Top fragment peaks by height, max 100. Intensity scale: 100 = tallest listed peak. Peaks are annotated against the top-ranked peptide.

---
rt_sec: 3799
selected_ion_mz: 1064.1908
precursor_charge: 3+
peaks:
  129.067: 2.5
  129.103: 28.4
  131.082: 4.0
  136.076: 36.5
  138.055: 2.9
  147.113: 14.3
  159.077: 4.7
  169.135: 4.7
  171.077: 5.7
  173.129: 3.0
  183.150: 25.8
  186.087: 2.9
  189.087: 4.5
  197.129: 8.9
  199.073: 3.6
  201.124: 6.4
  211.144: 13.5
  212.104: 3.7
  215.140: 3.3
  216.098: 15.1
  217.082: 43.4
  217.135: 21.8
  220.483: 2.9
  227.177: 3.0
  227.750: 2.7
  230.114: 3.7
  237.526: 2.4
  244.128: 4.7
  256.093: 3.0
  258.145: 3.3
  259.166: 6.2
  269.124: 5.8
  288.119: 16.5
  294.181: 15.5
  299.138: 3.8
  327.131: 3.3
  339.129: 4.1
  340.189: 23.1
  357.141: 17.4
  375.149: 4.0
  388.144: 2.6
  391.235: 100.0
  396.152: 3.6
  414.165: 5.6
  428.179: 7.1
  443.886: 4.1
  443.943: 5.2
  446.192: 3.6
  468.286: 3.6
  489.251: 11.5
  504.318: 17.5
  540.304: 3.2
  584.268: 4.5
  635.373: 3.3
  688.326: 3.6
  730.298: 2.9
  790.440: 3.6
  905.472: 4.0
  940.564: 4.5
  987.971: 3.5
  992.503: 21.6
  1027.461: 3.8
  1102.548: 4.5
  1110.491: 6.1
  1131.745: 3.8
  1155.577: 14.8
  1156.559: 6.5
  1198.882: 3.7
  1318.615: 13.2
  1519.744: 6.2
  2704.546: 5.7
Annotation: {"147.113": "y1", "294.181": "y2", "391.235": "y3", "504.318": "y4", "790.440": "y7", "905.472": "y8", "992.503": "y9", "1155.577": "y10", "217.082": "b2", "288.119": "b3", "375.149": "b4", "446.192": "b5", "129.103": "y1-H2O", "199.073": "b2-H2O", "357.141": "b4-H2O", "428.179": "b5-H2O", "189.087": "a2", "131.082": "AS-CO internal", "159.077": "AS internal", "173.129": "IS-CO internal", "183.150": "PI-CO internal", "186.087": "NA internal", "197.129": "TL-H2O internal", "201.124": "IS internal", "211.144": "PI internal", "212.104": "QT-H2O internal", "215.140": "TL internal", "216.098": "SQ internal", "230.114": "QT internal", "258.145": "EK internal", "340.189": "PIE internal", "388.144": "SDNA internal", "414.165": "YYS internal", "540.304": "PIEIS internal", "136.076": "immonium Y"}
Top hit: TDASASQTNSEKPIEISLYYSDNATLPFK
Confidence in the match: 0.90
Modifications: none | Bonds covered: 12 of 28 | Protein: Extracellular solute-binding protein (HMPREF9195_01649, A0AA87TEN7)

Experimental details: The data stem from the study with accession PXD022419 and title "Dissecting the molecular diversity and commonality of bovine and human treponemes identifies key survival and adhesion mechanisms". The sample: material: cell pellet. Peptides were generated by digestion with trypsin. Measured on Q Exactive.